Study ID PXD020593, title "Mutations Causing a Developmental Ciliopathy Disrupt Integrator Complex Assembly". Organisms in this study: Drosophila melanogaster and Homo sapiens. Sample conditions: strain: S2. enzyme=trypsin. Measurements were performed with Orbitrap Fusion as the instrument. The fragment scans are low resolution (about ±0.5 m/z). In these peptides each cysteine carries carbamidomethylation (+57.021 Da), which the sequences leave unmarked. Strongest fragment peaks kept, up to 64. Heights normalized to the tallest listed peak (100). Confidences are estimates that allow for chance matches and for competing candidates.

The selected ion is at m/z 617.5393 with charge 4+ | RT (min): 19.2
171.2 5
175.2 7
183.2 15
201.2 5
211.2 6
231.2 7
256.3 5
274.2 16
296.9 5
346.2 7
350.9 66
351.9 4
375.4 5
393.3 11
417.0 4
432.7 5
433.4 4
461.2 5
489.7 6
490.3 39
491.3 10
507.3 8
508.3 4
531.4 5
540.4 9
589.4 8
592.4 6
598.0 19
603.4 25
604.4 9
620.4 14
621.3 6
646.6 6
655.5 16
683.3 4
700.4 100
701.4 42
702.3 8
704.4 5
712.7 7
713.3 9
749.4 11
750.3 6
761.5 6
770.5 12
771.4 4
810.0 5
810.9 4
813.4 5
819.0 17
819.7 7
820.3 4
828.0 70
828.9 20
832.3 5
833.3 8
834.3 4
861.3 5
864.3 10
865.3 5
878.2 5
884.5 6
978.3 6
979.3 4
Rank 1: RVHNIEDNTDDDDDLPLSEVR
Reliability: very strong, 99%
Molecular formula: C100H159N31O42; Calculated mass: 2466.1259 Da; Precursor mass error: +0.9 ppm; Share of listed intensity explained: 71%; Backbone bonds with an ion: 15 of 20; Observed mass: 2466.128 Da
Explained peaks: 700.4 (y6), 828.0 (b14 2+), 350.9 (y6 2+), 701.4 (y6 M+1), 490.3 (y4), 603.4 (y5), 598.0 (b10 2+), 819.0 (b14-H2O 2+), 655.5 (b11 2+), 274.2 (y2), 620.4 (b5), 770.5 (b13 2+), 393.3 (b3), 749.4 (b6), 864.3 (b7), 491.3 (y4 M+1), 540.4 (b9 2+), 604.4 (y5 M+1), 507.3 (b4), 175.2 (y1), 592.4 (a5), 621.3 (b5 M+1), 884.5 (b15 2+), 750.3 (b6 M+1), 432.7 (b7 2+), 865.3 (b7 M+1), 813.4 (y7)